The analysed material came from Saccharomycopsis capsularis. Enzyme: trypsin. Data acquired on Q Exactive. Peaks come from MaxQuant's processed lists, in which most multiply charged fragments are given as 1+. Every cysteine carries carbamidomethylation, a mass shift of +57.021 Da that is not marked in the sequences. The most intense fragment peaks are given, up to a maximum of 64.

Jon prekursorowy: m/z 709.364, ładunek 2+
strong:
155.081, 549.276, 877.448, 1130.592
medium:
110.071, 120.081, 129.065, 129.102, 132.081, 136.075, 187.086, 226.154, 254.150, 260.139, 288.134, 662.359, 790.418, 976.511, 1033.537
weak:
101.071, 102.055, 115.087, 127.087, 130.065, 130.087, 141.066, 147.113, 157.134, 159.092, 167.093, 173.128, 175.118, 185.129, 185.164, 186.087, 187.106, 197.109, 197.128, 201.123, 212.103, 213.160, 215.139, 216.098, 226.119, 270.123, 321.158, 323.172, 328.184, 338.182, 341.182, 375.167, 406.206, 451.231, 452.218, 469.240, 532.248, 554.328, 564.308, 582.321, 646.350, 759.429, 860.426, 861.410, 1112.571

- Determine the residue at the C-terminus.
  It is arginine (R).

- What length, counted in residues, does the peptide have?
  12 amino acid residues.

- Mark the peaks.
  1130.592: y10; 549.276: y4; 155.081: PG internal; 877.448: y7; 260.139: a2; 1033.537: y9; 254.150: PGV internal; 662.359: y5; 288.134: b2; 790.418: y6; 136.075: imm(Y); 976.511: y8; 175.118: y1; 341.182: PGVS internal; 532.248: y4-NH3; 159.092: imm(W); 469.240: PGVSQ internal; 582.321: PGVSQL internal; 127.087: PG-CO internal; 1112.571: y10-H2O; 216.098: SQ internal; 860.426: y7-NH3; 101.071: imm(Q); 212.103: PN internal; 338.182: y2; 321.158: y2-NH3; 187.106: VS internal; 270.123: b2-H2O; 375.167: PNY internal

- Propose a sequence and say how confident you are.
  TWPGVSQLPNYR (0.99)